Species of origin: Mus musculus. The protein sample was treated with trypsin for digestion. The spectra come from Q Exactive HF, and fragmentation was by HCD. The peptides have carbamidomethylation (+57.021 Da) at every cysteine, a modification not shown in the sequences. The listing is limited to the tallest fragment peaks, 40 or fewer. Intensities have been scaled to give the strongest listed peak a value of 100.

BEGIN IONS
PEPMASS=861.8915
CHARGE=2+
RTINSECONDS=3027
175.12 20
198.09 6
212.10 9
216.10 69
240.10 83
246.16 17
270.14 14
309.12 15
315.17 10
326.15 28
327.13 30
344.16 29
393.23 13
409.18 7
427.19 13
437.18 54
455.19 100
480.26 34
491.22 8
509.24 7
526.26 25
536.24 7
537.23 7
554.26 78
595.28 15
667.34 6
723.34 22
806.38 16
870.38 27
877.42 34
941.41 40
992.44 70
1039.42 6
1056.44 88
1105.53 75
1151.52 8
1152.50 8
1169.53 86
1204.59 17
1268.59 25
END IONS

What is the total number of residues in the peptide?
A total of 15 residues.

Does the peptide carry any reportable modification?
Yes. To report: cyclisation to pyroglutamate on the N-terminus and oxidation on M9.

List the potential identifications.
1. (pyro)-QQSQVLDAM(ox)QDSFAR - 0.99

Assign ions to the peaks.
175.12 [y1]; 246.16 [y2]; 393.23 [y3]; 480.26 [y4]; 595.28 [y5]; 723.34 [y6]; 870.38 [y7]; 941.41 [y8]; 1056.44 [y9]; 1169.53 [y10]; 1268.59 [y11]; 806.38 [y14²⁺]; 240.10 [b2]; 327.13 [b3]; 455.19 [b4]; 554.26 [b5]; 667.34 [b6]; 877.42 [y8-CH4SO]; 992.44 [y9-CH4SO]; 1039.42 [y9-NH3]; 1105.53 [y10-CH4SO]; 1151.52 [y10-H2O]; 1152.50 [y10-NH3]; 1204.59 [y11-CH4SO]; 309.12 [b3-H2O]; 437.18 [b4-H2O]; 536.24 [b5-H2O]; 537.23 [b5-NH3]; 212.10 [a2]; 427.19 [a4]; 526.26 [a5]; 198.09 [internal-QS-H2O]; 216.10 [internal-QS]; 315.17 [internal-SQV]; 326.15 [internal-QSQ-H2O]; 344.16 [internal-QSQ]

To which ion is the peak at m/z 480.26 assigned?
At m/z 480.26: y4, corresponding to the last 4 residues (SFAR), charge 1+.

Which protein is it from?
Clusterin (Clu, Q06890), residues 167 to 181.

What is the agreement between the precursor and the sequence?
m/z calculated: 861.8912. Resulting error: +0.3 ppm.

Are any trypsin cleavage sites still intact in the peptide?
Count: 0.